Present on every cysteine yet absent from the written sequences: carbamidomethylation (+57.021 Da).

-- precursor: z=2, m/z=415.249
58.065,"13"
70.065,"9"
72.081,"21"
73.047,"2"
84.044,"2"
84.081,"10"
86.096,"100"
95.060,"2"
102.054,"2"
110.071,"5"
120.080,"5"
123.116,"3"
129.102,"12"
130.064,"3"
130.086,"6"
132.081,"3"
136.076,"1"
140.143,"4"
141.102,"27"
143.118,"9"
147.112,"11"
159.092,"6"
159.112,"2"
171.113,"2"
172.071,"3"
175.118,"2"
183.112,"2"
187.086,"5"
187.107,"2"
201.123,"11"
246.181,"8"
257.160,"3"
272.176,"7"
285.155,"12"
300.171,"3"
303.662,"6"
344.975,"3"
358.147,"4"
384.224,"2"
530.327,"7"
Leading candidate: LWNGLVK 75%; or other 25%
Assigned peaks: 147.112 -> y1 +K, 246.181 -> y2 +V, 530.327 -> y5 +NGL, 300.171 -> b2 +LW, 129.102 -> y1-H2O, 130.086 -> y1-NH3, 257.160 -> y5-NH3^2, 272.176 -> a2, 143.118 -> internal-GL-CO, 171.113 -> internal-GL, 172.071 -> internal-NG, 285.155 -> internal-NGL, 384.224 -> internal-NGLV, 72.081 -> V immonium, 84.081 -> K-NH3 immonium, 86.096 -> L/I immonium, 159.092 -> W immonium

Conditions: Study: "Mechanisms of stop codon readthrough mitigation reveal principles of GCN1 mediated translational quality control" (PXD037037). Species listed for the study: Caenorhabditis elegans and Homo sapiens. Proteolysis: trypsin. Instrument: Q Exactive HF (fragmentation by HCD).